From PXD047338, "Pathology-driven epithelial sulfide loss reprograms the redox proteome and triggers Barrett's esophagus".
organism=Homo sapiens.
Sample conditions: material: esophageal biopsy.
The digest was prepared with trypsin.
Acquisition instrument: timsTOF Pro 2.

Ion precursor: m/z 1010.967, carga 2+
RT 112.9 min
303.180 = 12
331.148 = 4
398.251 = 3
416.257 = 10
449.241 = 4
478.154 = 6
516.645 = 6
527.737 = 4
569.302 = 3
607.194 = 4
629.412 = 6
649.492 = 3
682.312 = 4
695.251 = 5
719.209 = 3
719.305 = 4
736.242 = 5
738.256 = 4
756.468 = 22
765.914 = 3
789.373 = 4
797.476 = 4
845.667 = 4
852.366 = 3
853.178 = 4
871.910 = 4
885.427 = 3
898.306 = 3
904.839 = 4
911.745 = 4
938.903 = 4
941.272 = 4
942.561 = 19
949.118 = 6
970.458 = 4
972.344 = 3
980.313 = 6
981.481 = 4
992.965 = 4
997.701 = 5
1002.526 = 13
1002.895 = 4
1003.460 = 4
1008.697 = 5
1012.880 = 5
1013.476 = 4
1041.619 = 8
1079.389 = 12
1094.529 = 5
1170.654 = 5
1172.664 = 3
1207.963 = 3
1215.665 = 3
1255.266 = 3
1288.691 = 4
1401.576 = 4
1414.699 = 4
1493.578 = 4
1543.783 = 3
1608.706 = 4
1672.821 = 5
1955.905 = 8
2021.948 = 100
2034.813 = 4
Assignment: M(ox)NSEEEDEVWQVIIGAR
Conf.: very strong
Modifications: oxidation on M1 | Formula: C85H133N23O32S | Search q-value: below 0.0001 | From protein: Diablo IAP-binding mitochondrial protein (DIABLO, Q9NR28) | Observed mass: 2019.919 Da | Order not shown by the fragments: M1-S3, Q11-I13, G15-R17
Fragment annotation:
303.180 = 12 y3
331.148 = 4 n/a
398.251 = 3 y4-H2O
416.257 = 10 y4
449.241 = 4 n/a
478.154 = 6 b4
516.645 = 6 n/a
527.737 = 4 n/a
569.302 = 3 n/a
607.194 = 4 b5
629.412 = 6 n/a
649.492 = 3 n/a
682.312 = 4 n/a
695.251 = 5 n/a
719.209 = 3 b6-NH3
719.305 = 4 n/a
736.242 = 5 b6
738.256 = 4 n/a
756.468 = 22 y7
765.914 = 3 n/a
789.373 = 4 n/a
797.476 = 4 n/a
845.667 = 4 n/a
852.366 = 3 n/a
853.178 = 4 n/a
871.910 = 4 y15-NH3 2+
885.427 = 3 n/a
898.306 = 3 n/a
904.839 = 4 n/a
911.745 = 4 n/a
938.903 = 4 n/a
941.272 = 4 n/a
942.561 = 19 y8
949.118 = 6 n/a
970.458 = 4 n/a
972.344 = 3 n/a
980.313 = 6 b8
981.481 = 4 n/a
992.965 = 4 n/a
997.701 = 5 n/a
1002.526 = 13 n/a
1002.895 = 4 n/a
1003.460 = 4 n/a
1008.697 = 5 n/a
1012.880 = 5 n/a
1013.476 = 4 n/a
1041.619 = 8 y9
1079.389 = 12 b9
1094.529 = 5 n/a
1170.654 = 5 y10
1172.664 = 3 n/a
1207.963 = 3 n/a
1215.665 = 3 n/a
1255.266 = 3 n/a
1288.691 = 4 n/a
1401.576 = 4 n/a
1414.699 = 4 n/a
1493.578 = 4 n/a
1543.783 = 3 y13
1608.706 = 4 n/a
1672.821 = 5 y14
1955.905 = 8 n/a
2021.948 = 100 n/a
2034.813 = 4 n/a